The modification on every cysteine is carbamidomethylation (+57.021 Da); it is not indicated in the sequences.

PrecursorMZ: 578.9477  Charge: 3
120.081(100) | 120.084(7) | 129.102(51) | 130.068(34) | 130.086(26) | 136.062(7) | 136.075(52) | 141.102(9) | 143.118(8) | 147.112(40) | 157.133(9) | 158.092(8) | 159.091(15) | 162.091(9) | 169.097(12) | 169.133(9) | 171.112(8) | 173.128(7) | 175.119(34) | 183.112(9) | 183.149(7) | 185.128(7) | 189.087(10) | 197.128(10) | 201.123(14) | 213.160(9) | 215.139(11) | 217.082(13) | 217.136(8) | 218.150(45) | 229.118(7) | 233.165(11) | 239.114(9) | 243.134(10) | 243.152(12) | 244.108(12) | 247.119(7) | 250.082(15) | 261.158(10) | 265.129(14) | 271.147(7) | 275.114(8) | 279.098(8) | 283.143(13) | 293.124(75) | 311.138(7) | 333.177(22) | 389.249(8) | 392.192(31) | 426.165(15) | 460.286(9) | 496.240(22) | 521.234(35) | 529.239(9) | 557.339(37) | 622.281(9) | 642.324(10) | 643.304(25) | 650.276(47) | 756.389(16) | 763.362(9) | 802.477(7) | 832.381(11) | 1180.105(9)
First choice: [Delta:H(2)C(2)]-EHVEEISELFYDAK
Confidence: 90%
Precursor error: +3.7 ppm | Cleavages seen: 11 of 13 | Precursor neutral mass: 1733.821 Da
Assigned peaks:
120.08: immonium F
293.12: b2
136.08: immonium Y
129.10: y1-H2O
650.28: b5
218.15: y2
147.11: y1
521.23: b4
392.19: b3
130.09: y1-NH3
643.30: y5
496.24: y4
333.18: y3
756.39: y6
426.17: int(FYD)
201.12: y2-NH3
265.13: a2
283.14: int(FY-CO)
217.08: int(SE)
215.14: int(EI-CO)
832.38: b7-H2O
233.17: int(LF-CO)
261.16: int(LF)
189.09: int(SE-CO)
243.13: int(EI)
622.28: a5
763.36: b6
279.10: int(YD)
275.11: b2-H2O
229.12: int(VE)
311.14: int(FY)

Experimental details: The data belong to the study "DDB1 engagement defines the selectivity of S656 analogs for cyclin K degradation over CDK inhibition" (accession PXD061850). Sample organism: Homo sapiens. The study characterises S656, a molecular glue degrader that drives CRL4-dependent degradation of cyclin K, found in a phenotypic screen of primary acute myeloid leukemia specimens. Whole-proteome mass spectrometry compared OCI-AML5 cells treated for 5 hours with 8 µM S656 or DMSO vehicle in biological triplicate. Conditions of this sample: strain: OCI-AML5; material: cells. For digestion, trypsin was used. Run on Q Exactive HF, fragmented with HCD.